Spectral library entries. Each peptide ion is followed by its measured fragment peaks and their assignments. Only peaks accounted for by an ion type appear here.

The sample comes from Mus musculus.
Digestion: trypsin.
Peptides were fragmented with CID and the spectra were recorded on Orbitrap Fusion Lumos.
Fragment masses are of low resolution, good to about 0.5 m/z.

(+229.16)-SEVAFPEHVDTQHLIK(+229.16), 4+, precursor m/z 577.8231
370.4 <131> [y4 2+]
376.3 <384> [y1]
377.3 <103> [y1 M+1]
489.4 <923> [y2]
490.4 <191> [y2 M+1]
516.2 <999> [y11 3+]
542.5 <237> [y7 2+]
565.1 <695> [y12 3+]
569.6 <695> [b13 3+]
592.1 <215> [y8 2+]
602.4 <313> [y3]
607.6 <523> [b14 3+]
613.4 <134> [b9 2+]
616.4 <467> [b4]
617.4 <107> [b4 M+1]
660.6 <274> [y9 2+]
671.0 <343> [b10 2+]
725.1 <148> [y10 2+]
763.4 <473> [b5]
764.5 <279> [b5 M+1]
773.6 <710> [y11 2+]
776.5 <242> [b12-H2O 2+]
785.6 <606> [b12 2+]
854.1 <219> [b13 2+]
Match confidence: near certain

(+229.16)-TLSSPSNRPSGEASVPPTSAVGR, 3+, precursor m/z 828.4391
331.2 <128> [y3 or b1]
392.9 <129> [y8 2+]
444.3 <126> [b2]
531.4 <142> [b3]
536.8 <349> [b8 2+]
600.3 <116> [b4-H2O]
618.4 <254> [b4]
687.4 <106> [y7]
722.1 <427> [b12 2+]
748.6 <140> [b13-H2O 2+]
757.3 <137> [b13 2+]
784.4 <999> [y8]
785.4 <310> [y8 M+1]
792.1 <370> [b14-H2O 2+]
801.1 <636> [b14 2+]
841.7 <228> [y17 2+ or b15-H2O 2+]
850.6 <633> [b15 2+]
883.5 <112> [y9]
898.8 <94> [b16 2+]
916.5 <117> [b7]
933.7 <477> [y19 2+]
970.6 <154> [y10]
977.2 <322> [y20 2+]
1020.7 <697> [y21 2+]
1041.6 <396> [y11 or b19 2+]
1055.6 <208> [b8-NH3]
1077.3 <831> [y22 2+ or b20 2+]
1146.2 <128> [b22-H2O 2+]
1155.4 <356> [b22 2+]
1411.7 <396> [y15]
1412.7 <186> [y15 M+1]
1699.9 <147> [b15]
Match confidence: near certain

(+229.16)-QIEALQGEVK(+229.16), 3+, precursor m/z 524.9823
331.4 <188> [y4 2+]
376.3 <964> [y1]
377.3 <189> [y1 M+1]
392.6 <618> [b5 2+]
395.3 <175> [y5 2+]
456.8 <295> [b6 2+]
475.3 <598> [y2]
476.3 <146> [y2 M+1]
485.4 <516> [b7 2+]
550.0 <664> [b8 2+]
599.5 <999> [b9 2+]
604.3 <144> [y3]
661.4 <542> [y4]
662.3 <221> [y4 M+1]
671.4 <407> [b4]
672.4 <198> [b4 M+1]
784.5 <254> [b5]
785.4 <85> [b5 M+1]
912.5 <168> [b6]
913.6 <80> [b6 M+1]
Match confidence: near certain